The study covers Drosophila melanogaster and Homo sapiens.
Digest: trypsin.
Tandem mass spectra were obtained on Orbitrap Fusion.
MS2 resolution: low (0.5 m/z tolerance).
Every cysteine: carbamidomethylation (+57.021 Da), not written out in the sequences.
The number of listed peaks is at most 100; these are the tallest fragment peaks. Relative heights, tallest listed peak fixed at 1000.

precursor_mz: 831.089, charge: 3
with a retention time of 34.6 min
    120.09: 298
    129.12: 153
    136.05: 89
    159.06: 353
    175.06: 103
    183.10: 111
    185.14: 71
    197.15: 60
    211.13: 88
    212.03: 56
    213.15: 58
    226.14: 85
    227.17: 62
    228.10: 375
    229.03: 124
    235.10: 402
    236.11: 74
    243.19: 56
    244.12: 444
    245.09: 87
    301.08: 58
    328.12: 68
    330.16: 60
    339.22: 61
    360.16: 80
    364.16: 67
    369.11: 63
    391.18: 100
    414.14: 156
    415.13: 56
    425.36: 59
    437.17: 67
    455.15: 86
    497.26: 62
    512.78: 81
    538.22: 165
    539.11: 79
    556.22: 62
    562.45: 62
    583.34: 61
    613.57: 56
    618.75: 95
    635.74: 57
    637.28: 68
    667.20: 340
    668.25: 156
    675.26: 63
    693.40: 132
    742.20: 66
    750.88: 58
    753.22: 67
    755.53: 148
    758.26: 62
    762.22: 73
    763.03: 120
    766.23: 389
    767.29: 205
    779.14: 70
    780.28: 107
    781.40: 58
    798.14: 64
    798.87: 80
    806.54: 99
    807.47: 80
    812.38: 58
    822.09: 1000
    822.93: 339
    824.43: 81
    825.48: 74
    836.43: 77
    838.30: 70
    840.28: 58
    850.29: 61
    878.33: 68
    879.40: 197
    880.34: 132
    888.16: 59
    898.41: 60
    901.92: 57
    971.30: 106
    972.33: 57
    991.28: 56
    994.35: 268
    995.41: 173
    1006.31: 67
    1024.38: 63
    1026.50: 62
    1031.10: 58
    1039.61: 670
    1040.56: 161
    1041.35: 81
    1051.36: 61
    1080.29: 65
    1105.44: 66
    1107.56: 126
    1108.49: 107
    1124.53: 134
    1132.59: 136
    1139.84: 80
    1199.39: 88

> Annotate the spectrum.
175.06,y1+ +R
437.17,y3+ +VY
538.22,y4+ +T
667.20,y5+ +E
766.23,y6+ +V
879.40,y7+ +I
994.35,y8+ +D
1107.56,y9+ +I
812.38,y13++
1039.61,y17++
1132.59,y18++ +W
755.53,y18+++
228.10,b2+ +IN
414.14,b3+ +W
1124.53,b9+
211.13,b2-NH3+
850.29,b7-H2O+
618.75,b10-NH3++ or b10-H2O++
136.05,imm Y
159.06,imm W
415.13,b3+ 13C
539.11,y4+ 13C
668.25,y5+ 13C
767.29,y6+ 13C
880.34,y7+ 13C
995.41,y8+ 13C
1108.49,y9+ 13C

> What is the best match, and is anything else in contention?
  INWPLEDKQEMIDIVETVYR: 99%

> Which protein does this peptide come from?
Thioredoxin-like protein (Dim1, Q8SZ87, Drosophila melanogaster), residues 102 to 121.

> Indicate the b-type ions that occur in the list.
b2, b3 and b9.